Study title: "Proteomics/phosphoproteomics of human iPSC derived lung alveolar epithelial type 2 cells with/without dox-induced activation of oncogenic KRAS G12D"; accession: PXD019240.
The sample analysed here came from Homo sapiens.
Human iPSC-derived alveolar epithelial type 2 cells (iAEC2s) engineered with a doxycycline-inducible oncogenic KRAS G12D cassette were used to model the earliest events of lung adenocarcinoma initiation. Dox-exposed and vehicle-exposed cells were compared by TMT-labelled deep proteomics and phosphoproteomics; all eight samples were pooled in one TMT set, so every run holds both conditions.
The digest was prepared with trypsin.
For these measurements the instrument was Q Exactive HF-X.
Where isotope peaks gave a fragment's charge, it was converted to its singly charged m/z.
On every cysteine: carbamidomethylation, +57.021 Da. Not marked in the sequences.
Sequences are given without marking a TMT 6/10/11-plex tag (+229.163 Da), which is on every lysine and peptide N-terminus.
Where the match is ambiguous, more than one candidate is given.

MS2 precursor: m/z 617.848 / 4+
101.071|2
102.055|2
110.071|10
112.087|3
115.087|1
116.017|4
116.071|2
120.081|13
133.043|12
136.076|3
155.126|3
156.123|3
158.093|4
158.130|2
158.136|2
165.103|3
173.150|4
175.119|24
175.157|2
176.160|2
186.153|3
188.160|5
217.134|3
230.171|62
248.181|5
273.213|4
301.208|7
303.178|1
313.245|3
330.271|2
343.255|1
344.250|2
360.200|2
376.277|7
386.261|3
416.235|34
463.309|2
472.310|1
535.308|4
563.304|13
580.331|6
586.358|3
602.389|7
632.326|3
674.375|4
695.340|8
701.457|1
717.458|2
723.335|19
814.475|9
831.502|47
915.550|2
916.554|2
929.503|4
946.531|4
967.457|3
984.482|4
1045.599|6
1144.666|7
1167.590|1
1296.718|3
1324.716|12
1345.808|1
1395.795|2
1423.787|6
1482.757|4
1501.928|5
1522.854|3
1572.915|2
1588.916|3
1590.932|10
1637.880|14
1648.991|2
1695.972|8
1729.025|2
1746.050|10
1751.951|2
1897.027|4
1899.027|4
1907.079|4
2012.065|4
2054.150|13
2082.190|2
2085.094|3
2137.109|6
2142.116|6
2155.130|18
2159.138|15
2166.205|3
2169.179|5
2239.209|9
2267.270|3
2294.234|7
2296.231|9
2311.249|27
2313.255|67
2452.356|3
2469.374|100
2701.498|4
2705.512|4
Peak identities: 230.171 = intact tag; 831.502 = y5; 416.235 = b2; 175.119 = y1; 723.335 = b4; 1637.880 = b10; 563.304 = b3; 120.081 = Imm-F; 133.043 = Imm-C(cam); 1324.716 = b7; 1746.050 = y11; 814.475 = y5-NH3; 695.340 = a4; 602.389 = internal PFK; 1144.666 = y8; 301.208 = b1; 1423.787 = b8; 1045.599 = y7; 1501.928 = y9; 273.213 = a1; 535.308 = a3; 946.531 = y6; 929.503 = y6-NH3; 158.093 = y1-NH3; 1522.854 = b9; 967.457 = b6; 1296.718 = a7; 112.087 = Imm-R-NH3; 2166.205 = b13; 1729.025 = y11-NH3; 916.554 = internal PFKVVD isotope; 915.550 = internal PFKVVD; 1648.991 = y10; 360.200 = y3; 101.071 = Imm-Q; 1395.795 = a8; 717.458 = y4; 701.457 = internal PFKV; 303.178 = y2
Best hit: ADFCPFKVVDNKGQR - almost certain, 99%
Modifications: only the fixed ones | Calculated monoisotopic mass: 2467.3614 Da | Share of listed intensity explained: 45% | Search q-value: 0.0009 | Protein: A-kinase anchor protein 13 (AKAP13, Q12802) | Location: 729-743 | Taxon: Homo sapiens | Residues the ladder does not order: none